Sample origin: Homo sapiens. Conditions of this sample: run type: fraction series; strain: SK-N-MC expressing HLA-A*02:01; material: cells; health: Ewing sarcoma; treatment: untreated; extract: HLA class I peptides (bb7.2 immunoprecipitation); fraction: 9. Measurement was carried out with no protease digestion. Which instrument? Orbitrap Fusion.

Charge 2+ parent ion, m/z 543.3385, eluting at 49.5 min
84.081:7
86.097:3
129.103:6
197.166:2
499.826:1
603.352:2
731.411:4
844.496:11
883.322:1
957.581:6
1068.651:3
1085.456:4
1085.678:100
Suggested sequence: KLLQEIVRS - moderate, 65%; or KLLQSLRVE - very weak, 30%
Peaks accounted for, assuming the first: 844.496 is y7; 84.081 is immonium K-17; 957.581 is y8; 731.411 is y6; 86.097 is immonium L/I; 603.352 is y5